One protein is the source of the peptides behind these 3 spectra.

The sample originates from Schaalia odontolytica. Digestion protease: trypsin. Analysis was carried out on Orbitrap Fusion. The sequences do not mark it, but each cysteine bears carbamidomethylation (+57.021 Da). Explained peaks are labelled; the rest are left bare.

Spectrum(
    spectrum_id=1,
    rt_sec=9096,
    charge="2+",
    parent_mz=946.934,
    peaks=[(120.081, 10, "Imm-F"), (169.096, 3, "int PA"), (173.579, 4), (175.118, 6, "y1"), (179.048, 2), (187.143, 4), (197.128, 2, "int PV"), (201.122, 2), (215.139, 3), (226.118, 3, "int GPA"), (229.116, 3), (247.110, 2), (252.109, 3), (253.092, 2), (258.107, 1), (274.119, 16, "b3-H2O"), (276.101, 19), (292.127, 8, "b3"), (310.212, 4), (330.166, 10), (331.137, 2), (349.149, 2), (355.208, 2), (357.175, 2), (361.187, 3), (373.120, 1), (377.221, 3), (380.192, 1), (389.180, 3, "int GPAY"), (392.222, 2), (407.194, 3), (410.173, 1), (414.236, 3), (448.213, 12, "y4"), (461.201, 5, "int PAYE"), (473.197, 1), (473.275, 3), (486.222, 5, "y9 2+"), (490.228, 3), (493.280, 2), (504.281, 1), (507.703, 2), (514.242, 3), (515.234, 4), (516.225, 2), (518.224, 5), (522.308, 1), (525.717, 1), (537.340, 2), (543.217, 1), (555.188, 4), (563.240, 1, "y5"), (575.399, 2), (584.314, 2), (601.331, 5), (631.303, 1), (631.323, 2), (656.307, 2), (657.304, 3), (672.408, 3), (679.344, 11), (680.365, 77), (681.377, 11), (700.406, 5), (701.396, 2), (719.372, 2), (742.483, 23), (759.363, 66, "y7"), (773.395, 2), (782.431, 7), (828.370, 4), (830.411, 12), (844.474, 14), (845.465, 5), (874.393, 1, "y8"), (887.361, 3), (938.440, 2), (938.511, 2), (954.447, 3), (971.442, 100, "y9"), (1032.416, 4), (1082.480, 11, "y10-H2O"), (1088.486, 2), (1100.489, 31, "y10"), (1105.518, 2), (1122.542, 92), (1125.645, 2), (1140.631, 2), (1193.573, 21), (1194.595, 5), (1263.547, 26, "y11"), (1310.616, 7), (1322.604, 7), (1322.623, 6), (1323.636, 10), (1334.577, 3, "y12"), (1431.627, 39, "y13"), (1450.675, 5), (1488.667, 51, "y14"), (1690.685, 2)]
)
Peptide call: GSFIGPAYEPDPVDASDR, probability 0.99

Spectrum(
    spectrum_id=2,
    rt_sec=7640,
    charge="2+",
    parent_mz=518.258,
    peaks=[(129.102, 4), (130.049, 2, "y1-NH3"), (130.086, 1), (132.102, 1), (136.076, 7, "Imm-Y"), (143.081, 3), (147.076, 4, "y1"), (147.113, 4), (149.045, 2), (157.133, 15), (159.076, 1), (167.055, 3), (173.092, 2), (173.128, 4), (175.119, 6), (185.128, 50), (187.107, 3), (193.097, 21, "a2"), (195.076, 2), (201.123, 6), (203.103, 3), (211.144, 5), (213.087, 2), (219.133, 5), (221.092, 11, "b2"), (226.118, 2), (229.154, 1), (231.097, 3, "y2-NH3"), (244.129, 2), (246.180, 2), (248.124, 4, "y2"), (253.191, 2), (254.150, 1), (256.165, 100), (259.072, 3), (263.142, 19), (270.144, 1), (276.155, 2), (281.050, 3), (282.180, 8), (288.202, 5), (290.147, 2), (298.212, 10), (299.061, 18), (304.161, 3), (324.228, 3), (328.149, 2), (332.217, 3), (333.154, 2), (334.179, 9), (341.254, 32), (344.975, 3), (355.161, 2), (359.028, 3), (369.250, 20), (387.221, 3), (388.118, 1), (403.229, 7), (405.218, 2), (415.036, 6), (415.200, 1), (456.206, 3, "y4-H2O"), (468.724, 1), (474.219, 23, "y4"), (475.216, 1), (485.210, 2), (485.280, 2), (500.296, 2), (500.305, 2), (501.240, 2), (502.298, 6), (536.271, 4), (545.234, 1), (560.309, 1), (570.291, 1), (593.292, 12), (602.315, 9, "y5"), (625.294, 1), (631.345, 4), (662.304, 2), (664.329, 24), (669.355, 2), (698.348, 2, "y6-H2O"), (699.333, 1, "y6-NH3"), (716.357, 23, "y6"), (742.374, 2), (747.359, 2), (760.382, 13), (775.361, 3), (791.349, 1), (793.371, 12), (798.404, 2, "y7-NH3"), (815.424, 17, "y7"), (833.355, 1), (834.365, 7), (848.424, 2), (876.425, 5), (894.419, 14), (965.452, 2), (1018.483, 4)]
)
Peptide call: GYVNKPETQ, probability 0.99

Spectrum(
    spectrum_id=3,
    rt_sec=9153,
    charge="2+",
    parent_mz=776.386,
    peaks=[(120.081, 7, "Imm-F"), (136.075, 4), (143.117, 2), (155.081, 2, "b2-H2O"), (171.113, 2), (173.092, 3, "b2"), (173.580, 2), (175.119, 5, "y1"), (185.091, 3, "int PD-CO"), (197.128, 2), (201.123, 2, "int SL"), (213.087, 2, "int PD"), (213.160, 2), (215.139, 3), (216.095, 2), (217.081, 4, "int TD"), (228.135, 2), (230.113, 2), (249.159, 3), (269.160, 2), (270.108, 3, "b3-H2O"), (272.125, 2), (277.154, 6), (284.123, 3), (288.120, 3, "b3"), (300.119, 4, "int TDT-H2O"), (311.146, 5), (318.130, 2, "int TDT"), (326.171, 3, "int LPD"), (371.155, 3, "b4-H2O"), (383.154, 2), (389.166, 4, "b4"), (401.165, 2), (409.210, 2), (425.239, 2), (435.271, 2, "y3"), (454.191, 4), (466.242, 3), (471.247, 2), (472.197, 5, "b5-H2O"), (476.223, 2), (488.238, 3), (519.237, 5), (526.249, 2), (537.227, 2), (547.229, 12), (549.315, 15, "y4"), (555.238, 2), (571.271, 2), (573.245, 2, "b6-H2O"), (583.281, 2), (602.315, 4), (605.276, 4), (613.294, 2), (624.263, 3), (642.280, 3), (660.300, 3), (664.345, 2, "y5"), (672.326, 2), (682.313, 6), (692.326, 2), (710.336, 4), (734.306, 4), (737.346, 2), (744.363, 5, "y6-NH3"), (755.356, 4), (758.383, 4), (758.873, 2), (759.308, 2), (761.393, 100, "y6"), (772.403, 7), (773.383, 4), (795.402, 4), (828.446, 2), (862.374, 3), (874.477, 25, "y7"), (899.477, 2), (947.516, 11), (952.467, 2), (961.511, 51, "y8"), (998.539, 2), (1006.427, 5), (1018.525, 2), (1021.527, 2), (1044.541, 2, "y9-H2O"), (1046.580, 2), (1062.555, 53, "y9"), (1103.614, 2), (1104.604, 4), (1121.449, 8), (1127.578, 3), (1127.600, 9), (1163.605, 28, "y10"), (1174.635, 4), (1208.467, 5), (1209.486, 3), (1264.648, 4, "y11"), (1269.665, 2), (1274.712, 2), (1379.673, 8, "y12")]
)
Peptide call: ATDTTTSLPDNFIR, probability 0.99

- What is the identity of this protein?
  Collagen-binding protein (APY09_03360, A0A0V8RZP8).

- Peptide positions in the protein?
  ATDTTTSLPDNFIR (76-89), GSFIGPAYEPDPVDASDR (305-322), GYVNKPETQ (325-333).

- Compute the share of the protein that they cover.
  Coverage = 41/1002 residues = 4%.